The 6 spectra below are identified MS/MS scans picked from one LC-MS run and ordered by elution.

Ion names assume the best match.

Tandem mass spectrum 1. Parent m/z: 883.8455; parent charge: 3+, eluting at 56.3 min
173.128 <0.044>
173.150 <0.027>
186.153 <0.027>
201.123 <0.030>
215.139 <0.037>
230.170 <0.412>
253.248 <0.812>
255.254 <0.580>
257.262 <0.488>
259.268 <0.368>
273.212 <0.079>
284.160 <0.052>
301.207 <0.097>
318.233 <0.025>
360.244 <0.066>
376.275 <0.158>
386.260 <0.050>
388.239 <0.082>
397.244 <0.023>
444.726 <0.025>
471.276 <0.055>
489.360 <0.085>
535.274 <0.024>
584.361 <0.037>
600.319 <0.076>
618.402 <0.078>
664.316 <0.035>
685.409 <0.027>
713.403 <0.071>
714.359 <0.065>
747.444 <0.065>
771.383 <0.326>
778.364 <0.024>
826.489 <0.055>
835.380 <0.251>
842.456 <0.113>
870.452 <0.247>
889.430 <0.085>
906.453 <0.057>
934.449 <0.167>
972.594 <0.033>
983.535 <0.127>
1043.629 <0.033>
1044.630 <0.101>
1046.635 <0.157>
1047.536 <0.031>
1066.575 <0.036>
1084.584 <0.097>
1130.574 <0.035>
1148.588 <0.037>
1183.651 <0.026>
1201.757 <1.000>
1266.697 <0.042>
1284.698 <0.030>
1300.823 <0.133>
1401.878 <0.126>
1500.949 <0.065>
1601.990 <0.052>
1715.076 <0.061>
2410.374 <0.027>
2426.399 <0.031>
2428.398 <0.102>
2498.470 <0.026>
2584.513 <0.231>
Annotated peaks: y6 = 1201.76, intact tag = 230.17, b6-64 = 771.38, b6 = 835.38, b7-64 = 870.45, b7 = 934.45, y1 = 376.28, y7 = 1300.82, b8-64 = 983.54, y8 = 1401.88, b1 = 301.21, b9-64 = 1084.58, y2 = 489.36, b2 = 388.24, a1 = 273.21, y3 = 618.40, b4-64 = 600.32, int PK[TMT6plex]EE = 713.40, a2 = 360.24, y9 = 1500.95, y4 = 747.44, b5-64 = 714.36, y11 = 1715.08, a7 = 906.45, b3-64 = 471.28, int PK[TMT6plex]EEI = 826.49, y10 = 1601.99, int PK[TMT6plex]E = 584.36, b9 = 1148.59, b4 = 664.32, b9-18 = 1130.57, b8 = 1047.54, b11-64 = 1284.70, b10-64 = 1183.65, b5 = 778.36, b3 = 535.27, int VTVP = 397.24
Shortlist:
1) [TMT6plex]-ASM[Oxidation]ENGVLTVTVPK[TMT6plex]EEIK[TMT6plex] picked at isotope +1: secure, 99%

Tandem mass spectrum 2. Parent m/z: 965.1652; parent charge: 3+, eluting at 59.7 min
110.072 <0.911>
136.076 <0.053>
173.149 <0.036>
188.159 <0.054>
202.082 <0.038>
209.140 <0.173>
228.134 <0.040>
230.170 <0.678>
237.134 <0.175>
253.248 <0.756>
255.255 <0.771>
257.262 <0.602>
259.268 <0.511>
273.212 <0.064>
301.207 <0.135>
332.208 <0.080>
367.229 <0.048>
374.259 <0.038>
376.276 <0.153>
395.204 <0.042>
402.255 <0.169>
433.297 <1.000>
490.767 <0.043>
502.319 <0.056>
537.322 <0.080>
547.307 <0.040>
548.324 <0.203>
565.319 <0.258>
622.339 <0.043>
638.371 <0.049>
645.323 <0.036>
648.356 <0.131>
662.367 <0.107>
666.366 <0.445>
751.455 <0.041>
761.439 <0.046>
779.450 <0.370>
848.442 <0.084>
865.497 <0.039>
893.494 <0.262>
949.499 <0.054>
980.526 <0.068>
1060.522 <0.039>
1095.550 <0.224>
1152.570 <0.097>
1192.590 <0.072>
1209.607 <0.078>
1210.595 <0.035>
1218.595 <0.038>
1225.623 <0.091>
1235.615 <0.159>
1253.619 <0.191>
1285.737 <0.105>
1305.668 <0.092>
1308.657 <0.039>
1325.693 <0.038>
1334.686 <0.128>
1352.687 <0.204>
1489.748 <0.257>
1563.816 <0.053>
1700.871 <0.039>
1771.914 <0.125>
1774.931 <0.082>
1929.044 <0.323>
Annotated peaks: y2 = 433.30, immonium H = 110.07, intact tag = 230.17, b4 = 666.37, b5 = 779.45, b6 = 893.49, b3 = 565.32, b12 = 1489.75, b8 = 1095.55, b11 = 1352.69, y3 = 548.32, b10 = 1253.62, int VH = 237.13, int VH-28 = 209.14, b2 = 402.26, b10-18 = 1235.62, y1 = 376.28, b1 = 301.21, b4-18 = 648.36, b11-18 = 1334.69, y4 = 662.37, b9 = 1152.57, y9 = 1305.67, a10 = 1225.62, y5 = 848.44, a3 = 537.32, y8 = 1192.59, b7 = 980.53, a1 = 273.21, y6 = 949.50, immonium Y = 136.08, a4 = 638.37, b5-18 = 761.44, int GTVH = 395.20, a5 = 751.46, b3-18 = 547.31, int LN = 228.13, y7-18 = 1060.52, a6 = 865.50, a2 = 374.26, int NS = 202.08
Shortlist:
1) [TMT6plex]-ATYTLNSDGTVHVLNETWNN[Deamidated]GK[TMT6plex]: secure, 99%

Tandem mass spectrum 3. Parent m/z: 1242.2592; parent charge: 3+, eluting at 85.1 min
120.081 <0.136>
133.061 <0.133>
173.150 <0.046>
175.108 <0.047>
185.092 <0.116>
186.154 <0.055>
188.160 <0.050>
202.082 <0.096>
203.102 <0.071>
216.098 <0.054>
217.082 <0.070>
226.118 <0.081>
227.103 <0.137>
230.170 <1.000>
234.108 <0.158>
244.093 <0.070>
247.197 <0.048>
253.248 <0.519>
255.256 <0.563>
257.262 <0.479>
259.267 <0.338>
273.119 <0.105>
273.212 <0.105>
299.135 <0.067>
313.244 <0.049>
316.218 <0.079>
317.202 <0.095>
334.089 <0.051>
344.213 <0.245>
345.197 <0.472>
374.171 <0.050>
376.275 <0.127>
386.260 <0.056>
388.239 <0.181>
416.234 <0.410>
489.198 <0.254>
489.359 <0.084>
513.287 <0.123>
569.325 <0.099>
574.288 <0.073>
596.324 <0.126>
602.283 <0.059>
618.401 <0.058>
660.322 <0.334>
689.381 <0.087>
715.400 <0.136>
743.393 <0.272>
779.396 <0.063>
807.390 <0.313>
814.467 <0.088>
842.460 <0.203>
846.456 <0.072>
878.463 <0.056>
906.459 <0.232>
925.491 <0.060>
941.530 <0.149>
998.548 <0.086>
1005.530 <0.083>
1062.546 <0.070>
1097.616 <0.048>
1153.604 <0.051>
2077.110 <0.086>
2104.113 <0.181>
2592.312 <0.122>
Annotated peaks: intact tag = 230.17, b1 = 345.20, b2 = 416.23, b4 = 660.32, b5 = 807.39, b5-64 = 743.39, int PEFD = 489.20, b6 = 906.46, b6-64 = 842.46, b15-64 = 2104.11, a2 = 388.24, y2 = 234.11, b7-64 = 941.53, immonium F = 120.08, y1 = 133.06, b4-64 = 596.32, b3 = 513.29, b19-64 = 2592.31, int SNA = 273.12, a1 = 317.20, b8-64 = 998.55, b7 = 1005.53, y2-17 = 217.08, b8 = 1062.55, a5 = 779.40, int PEFDI = 602.28, a6 = 878.46, y2-18 = 216.10, int PEF = 374.17, b9-64 = 1097.62
Shortlist:
1) [+229.1629]-DAPM[+15.9949]FVVGVNENEYK[+229.1629]PEFDIISNASC[+45.9877]TTN: probable, 90%

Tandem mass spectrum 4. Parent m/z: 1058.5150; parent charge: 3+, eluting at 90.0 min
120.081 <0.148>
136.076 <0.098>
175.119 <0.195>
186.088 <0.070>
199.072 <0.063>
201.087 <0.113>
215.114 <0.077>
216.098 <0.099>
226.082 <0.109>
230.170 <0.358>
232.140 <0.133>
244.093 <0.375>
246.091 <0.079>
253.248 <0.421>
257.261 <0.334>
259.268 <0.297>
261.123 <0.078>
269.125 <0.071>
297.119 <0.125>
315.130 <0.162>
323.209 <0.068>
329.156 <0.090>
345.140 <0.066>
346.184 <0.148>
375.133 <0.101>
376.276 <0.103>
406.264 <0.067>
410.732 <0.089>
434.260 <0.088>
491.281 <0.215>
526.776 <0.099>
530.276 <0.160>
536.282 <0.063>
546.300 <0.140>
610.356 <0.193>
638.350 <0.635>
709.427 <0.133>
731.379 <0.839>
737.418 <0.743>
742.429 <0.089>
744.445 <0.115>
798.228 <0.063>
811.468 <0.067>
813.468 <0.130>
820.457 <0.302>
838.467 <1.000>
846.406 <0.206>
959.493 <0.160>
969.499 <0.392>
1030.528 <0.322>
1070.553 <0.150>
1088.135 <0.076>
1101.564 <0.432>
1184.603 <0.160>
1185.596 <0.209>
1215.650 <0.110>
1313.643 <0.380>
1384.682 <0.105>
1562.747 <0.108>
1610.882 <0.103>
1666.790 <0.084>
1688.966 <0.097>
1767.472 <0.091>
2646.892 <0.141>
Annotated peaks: b6 = 838.47, y7 = 731.38, b5 = 737.42, b4 = 638.35, y11 = 1101.56, b7 = 969.50, b10 = 1313.64, int NE = 244.09, intact tag = 230.17, y10 = 1030.53, b6-18 = 820.46, b3 = 491.28, b9+i = 1185.60, y8 = 846.41, y1 = 175.12, a4 = 610.36, int NEA = 315.13, y9 = 959.49, b9 = 1184.60, b8 = 1070.55, immonium F = 120.08, y3 = 346.18, y5 = 546.30, y2 = 232.14, a5 = 709.43, int NEA-18 = 297.12, int EA = 201.09, int NE-18 = 226.08, b11 = 1384.68, int EMN = 375.13, int TN = 216.10, y3-17 = 329.16, b2 = 434.26, int MN = 246.09, y2-17 = 215.11, int GQ = 186.09, a2 = 406.26, int TNE = 345.14
Shortlist:
1) [TMT6plex]-GFGFVTMTNEAEMNEAIAALDGQSLNGR picked at isotope +1: probable, 95%
2) [TMT6plex]-GFGFVTMTNEAEMN[Deamidated]EAIAALDGQSLNGR: outside chance, 5%
A deamidated peptide is hard to tell from a heavier isotope of the unmodified one.

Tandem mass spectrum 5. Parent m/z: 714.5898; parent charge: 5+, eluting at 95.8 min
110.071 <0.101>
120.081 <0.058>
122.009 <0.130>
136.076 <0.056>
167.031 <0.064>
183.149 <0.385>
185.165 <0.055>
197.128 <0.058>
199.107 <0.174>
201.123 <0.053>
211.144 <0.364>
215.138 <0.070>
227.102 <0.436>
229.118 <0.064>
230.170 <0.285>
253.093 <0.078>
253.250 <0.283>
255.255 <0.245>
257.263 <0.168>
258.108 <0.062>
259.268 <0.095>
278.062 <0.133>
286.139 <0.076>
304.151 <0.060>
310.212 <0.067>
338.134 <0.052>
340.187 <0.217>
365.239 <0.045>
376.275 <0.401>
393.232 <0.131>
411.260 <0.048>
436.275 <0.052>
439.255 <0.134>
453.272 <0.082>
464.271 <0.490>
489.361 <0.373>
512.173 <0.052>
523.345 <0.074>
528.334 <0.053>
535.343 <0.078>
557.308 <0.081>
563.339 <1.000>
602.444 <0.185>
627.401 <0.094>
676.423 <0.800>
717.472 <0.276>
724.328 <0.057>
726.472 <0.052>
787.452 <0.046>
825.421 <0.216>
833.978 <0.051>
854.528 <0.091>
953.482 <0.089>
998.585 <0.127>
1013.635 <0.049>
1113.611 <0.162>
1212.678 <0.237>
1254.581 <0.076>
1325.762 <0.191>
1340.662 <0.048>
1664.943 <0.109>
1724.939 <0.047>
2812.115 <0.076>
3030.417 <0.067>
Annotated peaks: b3 = 563.34, b4 = 676.42, b2 = 464.27, int EP = 227.10, y1 = 376.28, int PI-28 = 183.15, y2 = 489.36, int PI = 211.14, intact tag = 230.17, y4 = 717.47, y9 = 1212.68, int PEI = 340.19, b5 = 825.42, y10 = 1325.76, y3 = 602.44, int EP-28 = 199.11, y8 = 1113.61, int PIVE = 439.26, int C[+45.9877]Q = 278.06, b1 = 393.23, y7 = 998.59, y13 = 1664.94, immonium H = 110.07, y5 = 854.53, b6 = 953.48, int PEIL = 453.27, y8^2 = 557.31, a3 = 535.34, int HD = 253.09, int N[+0.9840]GL = 286.14, b9 = 1254.58, int LVP = 310.21, int VE = 229.12, int QE = 258.11, int VP = 197.13, immonium Y = 136.08, int VE-28 = 201.12, a2 = 436.28, a1 = 365.24
Shortlist:
1) [+229.1629]-YAVIC[+45.9877]QEN[+0.9840]GLVPIVEPEILVDGSHDILK[+229.1629]: probable, 85%

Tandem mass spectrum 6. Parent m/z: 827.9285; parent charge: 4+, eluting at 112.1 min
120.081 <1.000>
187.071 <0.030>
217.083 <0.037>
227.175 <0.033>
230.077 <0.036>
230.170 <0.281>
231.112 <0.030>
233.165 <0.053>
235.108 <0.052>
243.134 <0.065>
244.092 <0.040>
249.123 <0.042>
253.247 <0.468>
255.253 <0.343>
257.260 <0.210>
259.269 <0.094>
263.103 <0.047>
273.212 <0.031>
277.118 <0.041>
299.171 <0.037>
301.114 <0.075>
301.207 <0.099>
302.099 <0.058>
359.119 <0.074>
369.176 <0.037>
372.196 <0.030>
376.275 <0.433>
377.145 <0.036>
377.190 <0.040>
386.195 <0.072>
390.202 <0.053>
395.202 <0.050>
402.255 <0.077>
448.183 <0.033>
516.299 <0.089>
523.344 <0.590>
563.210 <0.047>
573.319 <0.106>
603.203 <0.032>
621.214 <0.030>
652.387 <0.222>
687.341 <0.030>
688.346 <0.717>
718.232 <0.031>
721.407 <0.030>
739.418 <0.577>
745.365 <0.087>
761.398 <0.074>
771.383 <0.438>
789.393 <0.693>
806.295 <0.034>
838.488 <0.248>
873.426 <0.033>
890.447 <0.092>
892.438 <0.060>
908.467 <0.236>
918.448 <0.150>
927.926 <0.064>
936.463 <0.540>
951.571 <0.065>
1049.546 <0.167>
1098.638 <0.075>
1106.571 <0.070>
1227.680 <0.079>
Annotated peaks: immonium F = 120.08, b5 = 688.35, b6 = 789.39, y2 = 523.34, y4 = 739.42, b7 = 936.46, b6-18 = 771.38, y1 = 376.28, intact tag = 230.17, y5 = 838.49, a7 = 908.47, y3 = 652.39, b8 = 1049.55, b7-18 = 918.45, b4 = 573.32, b1 = 301.21, b3 = 516.30, y8 = 1227.68, b2 = 402.26, y7 = 1098.64, int DNA = 301.11, a6 = 761.40, int GGED = 359.12, b9 = 1106.57, y6 = 951.57, int LE = 243.13, int GED = 302.10, int LEF = 390.20, int DF-28 = 235.11, int DF = 263.10, int TF = 249.12, int EF = 277.12, int GGE = 244.09, int DT = 217.08, int NAL = 299.17, int DN = 230.08, int FDN = 377.15, int LL = 227.18, int FDNA = 448.18, a1 = 273.21, y4-18 = 721.41, int TF-18 = 231.11, int GE = 187.07
Shortlist:
1) [TMT6plex]-ATNGDTFLGGEDFDNALLEFLVSEFK[TMT6plex] picked at isotope +1: secure, 98%

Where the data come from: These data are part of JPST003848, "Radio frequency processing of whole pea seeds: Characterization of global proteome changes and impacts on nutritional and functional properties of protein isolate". Organism(s): Lathyrus oleraceus subsp. oleraceus. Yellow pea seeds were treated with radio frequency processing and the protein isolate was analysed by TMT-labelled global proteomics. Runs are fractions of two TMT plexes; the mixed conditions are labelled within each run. Sample details: material: seed protein isolate. Protease for the digest: trypsin. Acquisition was done on Q Exactive.